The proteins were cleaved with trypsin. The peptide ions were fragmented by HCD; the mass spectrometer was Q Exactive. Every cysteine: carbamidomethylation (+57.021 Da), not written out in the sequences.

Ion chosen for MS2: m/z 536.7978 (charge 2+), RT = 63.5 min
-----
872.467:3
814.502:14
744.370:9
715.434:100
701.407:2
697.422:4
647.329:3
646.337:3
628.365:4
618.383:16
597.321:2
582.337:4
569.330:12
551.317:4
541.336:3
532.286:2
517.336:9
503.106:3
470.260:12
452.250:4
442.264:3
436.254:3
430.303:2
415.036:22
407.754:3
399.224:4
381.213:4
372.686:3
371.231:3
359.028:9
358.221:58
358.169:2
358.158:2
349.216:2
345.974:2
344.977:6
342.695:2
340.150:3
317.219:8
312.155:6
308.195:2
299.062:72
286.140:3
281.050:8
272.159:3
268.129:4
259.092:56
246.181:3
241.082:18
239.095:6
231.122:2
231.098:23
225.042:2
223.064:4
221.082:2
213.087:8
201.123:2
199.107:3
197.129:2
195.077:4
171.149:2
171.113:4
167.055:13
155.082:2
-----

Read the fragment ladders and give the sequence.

At charge 2+, a precursor m/z of 536.7978 gives a neutral mass of 1071.581 Da.

The y-ion series, read from the C-terminus, with a start of 19.018 (water plus a proton):
y2 246.181: +227.163 = a gap, perhaps K + V
y3 317.219: +71.038 = A
y4 430.303: +113.084 = L/I
y5 517.336: +87.033 = S
y6 618.383: +101.047 = T
y7 715.434: +97.051 = P
y8 814.502: +99.068 = V
Subtracting the last y ion from MH+: 258.09 = tentatively E + E

Series: b; read from: N-terminus; start: a proton (1.007):
b2 259.092: +258.085 = tentatively E + E
b3 358.158: +99.066 = V

Together the steps give (258.085 Da)VPTSLA(227.163 Da), with each open stretch written as its mass. Each L may be isoleucine.

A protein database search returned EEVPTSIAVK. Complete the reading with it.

Gap 258.085 -> EE (258.085)
Gap 227.163 -> VK (227.163)
The peptide's calculated mass is 1071.581 Da.

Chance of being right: 99%
Identified fragments: 171.11 (internal AV); 197.13 (internal VP); 199.11 (internal PT); 201.12 (internal SI); 231.10 (a2); 241.08 (b2-H2O); 246.18 (y2); 259.09 (b2); 268.13 (internal PTS-H2O); 272.16 (internal SIA); 286.14 (internal PTS); 317.22 (y3); 340.15 (b3-H2O); 349.22 (y7-H2O(2+)); 358.16 (b3); 358.22 (y7(2+)); 371.23 (internal SIAV); 399.22 (internal PTSI); 407.75 (y8(2+)); 430.30 (y4); 470.26 (internal PTSIA); 517.34 (y5); 569.33 (internal PTSIAV); 618.38 (y6); 697.42 (y7-H2O); 715.43 (y7); 814.50 (y8)